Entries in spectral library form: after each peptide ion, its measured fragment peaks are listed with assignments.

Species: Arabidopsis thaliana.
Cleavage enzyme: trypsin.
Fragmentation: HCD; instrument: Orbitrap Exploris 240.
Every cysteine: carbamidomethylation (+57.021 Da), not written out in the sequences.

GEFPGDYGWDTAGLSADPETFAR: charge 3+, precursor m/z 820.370
110.0714: 17
120.0812: 100 = imm. F
129.1025: 36
130.0659: 13
130.0865: 8
136.0762: 50 = imm. Y
141.0661: 6
143.1185: 15
146.0631: 8
147.1136: 18
150.0923: 7
159.0769: 12 = a2
159.0924: 17 = imm. W
171.1137: 12
173.0934: 4
173.1292: 10
174.0586: 18
175.1197: 16 = y1
183.1131: 6
183.1508: 5
185.0939: 6
185.1664: 5
187.0723: 18 = b2
187.1079: 5
187.1448: 6
199.1098: 5
199.1820: 7
200.1402: 5
201.1245: 12
211.1456: 7
213.0871: 7
215.1397: 7
217.1372: 4
218.1518: 8
223.1097: 8
226.5768: 23
226.6085: 11
234.1486: 15
240.1362: 9 = internal-GLS-H2O
244.1695: 5
258.1451: 4 = internal-GLS
261.1589: 4
262.1443: 11
270.1102: 12 = internal-PGD
274.1058: 6 = internal-SAD
279.1707: 8
284.1991: 9
297.1201: 7
303.1013: 25
326.1727: 6
329.1823: 7 = internal-AGLS
334.1414: 5 = b3
360.6868: 16 = y6 2+
363.1891: 5
416.1871: 13
418.2037: 5 = y7 2+
494.2750: 10 = y4
499.2228: 7
515.3215: 16
517.2319: 6
588.7983: 15
623.3193: 4 = y5
673.3138: 4
676.2797: 5 = internal-PGDYGW
677.2708: 5
686.3877: 8
717.3918: 8
720.3703: 86 = y6
730.3497: 6
756.9419: 4
791.2937: 8
811.3829: 5
835.3981: 20 = y7
848.4319: 4
862.4844: 7
862.9871: 14
906.4387: 20 = y8
907.4579: 5
910.4535: 27
919.5423: 6
938.0013: 5
938.4742: 5
967.4820: 7
987.5271: 10
988.5458: 5
993.4647: 33 = y9
1009.5237: 6
1021.4088: 4
1063.5051: 5
1075.5631: 5
1079.5411: 5
1106.5328: 5
1123.5658: 10
1145.5763: 5 = y11-H2O
1163.5658: 11 = y11
1164.5520: 5
1176.6099: 8
1224.6111: 14
1234.6031: 6 = y12
1284.6586: 6
ID confidence: 99%